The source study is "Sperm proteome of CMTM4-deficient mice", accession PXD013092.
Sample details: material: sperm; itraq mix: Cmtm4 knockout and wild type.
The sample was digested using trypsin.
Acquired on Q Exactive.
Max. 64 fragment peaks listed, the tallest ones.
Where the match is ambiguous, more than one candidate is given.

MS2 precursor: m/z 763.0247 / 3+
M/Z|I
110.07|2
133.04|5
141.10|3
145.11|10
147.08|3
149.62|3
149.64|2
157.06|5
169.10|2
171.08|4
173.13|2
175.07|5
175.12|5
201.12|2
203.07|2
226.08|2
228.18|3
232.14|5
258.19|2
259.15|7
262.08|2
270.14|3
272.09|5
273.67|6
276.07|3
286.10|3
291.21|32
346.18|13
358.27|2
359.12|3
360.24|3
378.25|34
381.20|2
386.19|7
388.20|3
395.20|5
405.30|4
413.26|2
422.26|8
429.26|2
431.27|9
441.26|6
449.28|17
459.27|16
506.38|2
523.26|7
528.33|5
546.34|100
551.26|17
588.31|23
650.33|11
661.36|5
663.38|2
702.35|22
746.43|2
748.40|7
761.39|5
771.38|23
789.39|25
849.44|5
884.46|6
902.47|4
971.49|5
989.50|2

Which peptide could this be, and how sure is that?
[+144.1021]-NSIENSLSSSDC[+57.0215]TSDPASK[+144.1021]
Confidence in the match: almost certain, 99%

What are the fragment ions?
546.34 -> y4+, 378.25 -> y2+, 291.21 -> y1+, 789.39 -> b6+, 588.31 -> b4+, 771.38 -> b6-H2O+, 702.35 -> b5+, 449.28 -> y3+, 459.27 -> b3+, 346.18 -> b2+, 145.11 -> whole tag, 431.27 -> a3+, 259.15 -> b1+, 748.40 -> y6+, 884.46 -> b7-H2O+, 273.67 -> y4++, 441.26 -> b3-H2O+, 157.06 -> int SS-H2O, 133.04 -> imm. C(cam), 661.36 -> y5+, 761.39 -> a6+, 849.44 -> y7+, 175.07 -> int SS, 971.49 -> b8-H2O+, 528.33 -> y4-H2O+, 902.47 -> b7+, 141.10 -> int PA-CO, 360.24 -> y2-H2O+, 147.08 -> int SS-CO, 276.07 -> int DC[+57.0215], 989.50 -> b8+, 169.10 -> int PA, 203.07 -> int SD, 201.12 -> int SI, 173.13 -> int SI-CO, 262.08 -> int C[+57.0215]T